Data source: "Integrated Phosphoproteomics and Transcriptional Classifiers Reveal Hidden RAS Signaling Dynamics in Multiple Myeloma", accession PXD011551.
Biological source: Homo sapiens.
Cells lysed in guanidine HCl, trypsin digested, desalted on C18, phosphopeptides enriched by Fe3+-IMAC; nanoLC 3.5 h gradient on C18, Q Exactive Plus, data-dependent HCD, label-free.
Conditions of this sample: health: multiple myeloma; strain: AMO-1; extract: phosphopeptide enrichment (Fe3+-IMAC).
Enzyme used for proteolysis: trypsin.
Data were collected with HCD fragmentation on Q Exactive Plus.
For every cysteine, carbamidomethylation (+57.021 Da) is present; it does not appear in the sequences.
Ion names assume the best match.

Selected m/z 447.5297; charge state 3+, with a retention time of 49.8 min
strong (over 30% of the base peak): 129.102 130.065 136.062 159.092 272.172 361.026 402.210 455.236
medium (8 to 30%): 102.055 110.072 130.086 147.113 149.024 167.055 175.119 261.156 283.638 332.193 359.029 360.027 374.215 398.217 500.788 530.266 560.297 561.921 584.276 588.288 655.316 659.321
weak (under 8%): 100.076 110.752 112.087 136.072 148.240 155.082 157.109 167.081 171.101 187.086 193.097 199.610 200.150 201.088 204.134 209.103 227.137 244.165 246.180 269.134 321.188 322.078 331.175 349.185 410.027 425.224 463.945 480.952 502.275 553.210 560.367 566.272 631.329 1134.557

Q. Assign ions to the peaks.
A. 159.092 (Imm-W), 455.236 (y5-H3PO4), 272.172 (y2), 402.210 (b4), 588.288 (b5), 560.297 (a5), 584.276 (y6-H3PO4), 175.119 (y1), 102.055 (Imm-E), 374.215 (a4), 398.217 (y4-H3PO4), 659.321 (b6), 655.316 (y7-H3PO4), 553.210 (y5), 112.087 (Imm-R-NH3), 631.329 (a6), 199.610 (y4-H3PO4^2+), 193.097 (b4-NH3^2+), 171.101 (y3-H3PO4^2+), 322.078 (internal GS[Phospho]P), 157.109 (y1-H2O), 331.175 (b3)

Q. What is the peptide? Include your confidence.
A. RSSAWAEGGS[Phospho]PR [99%]

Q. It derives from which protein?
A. Junction-mediating and -regulatory protein (JMY, Q8N9B5), residues 106 to 117.